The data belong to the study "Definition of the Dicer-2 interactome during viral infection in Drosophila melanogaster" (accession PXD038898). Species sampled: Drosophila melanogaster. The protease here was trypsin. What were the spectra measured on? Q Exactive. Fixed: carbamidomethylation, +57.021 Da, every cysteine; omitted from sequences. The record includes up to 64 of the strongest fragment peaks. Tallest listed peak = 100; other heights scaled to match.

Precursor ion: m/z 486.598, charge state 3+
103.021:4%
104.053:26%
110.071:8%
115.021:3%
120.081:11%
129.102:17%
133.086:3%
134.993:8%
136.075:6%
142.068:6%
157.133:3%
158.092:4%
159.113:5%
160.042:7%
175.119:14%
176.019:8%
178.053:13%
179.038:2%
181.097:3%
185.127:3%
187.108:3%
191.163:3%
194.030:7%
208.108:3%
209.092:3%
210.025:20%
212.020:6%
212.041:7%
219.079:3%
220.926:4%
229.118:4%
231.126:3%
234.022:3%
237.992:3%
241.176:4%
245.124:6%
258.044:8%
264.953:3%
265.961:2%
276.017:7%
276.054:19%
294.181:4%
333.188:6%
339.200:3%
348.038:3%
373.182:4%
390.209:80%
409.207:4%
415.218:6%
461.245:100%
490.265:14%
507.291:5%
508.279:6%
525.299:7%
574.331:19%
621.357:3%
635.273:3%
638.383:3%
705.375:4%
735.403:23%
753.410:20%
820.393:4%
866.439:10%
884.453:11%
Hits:
#1 QPISVLDMLAGASR - 99%
Molecular formula: C62H108N18O20S
Intensity explained: 65%
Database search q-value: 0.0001
Order taken from the database: Q1-I3, S4-V5, A12-S13
Annotation: y(1) at 175.119, y(3) at 333.188, y(4) at 390.209, y(5) at 461.245, y(5)++ at 231.126, y(6) at 574.331, y(7) at 705.375, y(8) at 820.393, b(3) at 339.200, b(5) at 525.299, b(6) at 638.383, b(7) at 753.410, b(8) at 884.453, y(1)-NH3 at 158.092, y(2)-NH3 at 245.124, y(4)-NH3 at 373.182, b(2)-H2O at 208.108, b(2)-NH3 at 209.092, b(4)-NH3 at 409.207, b(5)-H2O at 507.291, b(5)-NH3 at 508.279, b(6)-NH3 at 621.357, b(7)-H2O at 735.403, b(8)-H2O at 866.439, LA-CO internal at 157.133, SV-CO internal at 159.113, LA internal at 185.127, SV internal at 187.108, LD internal at 229.118, SVLD internal at 415.218, imm. M at 104.053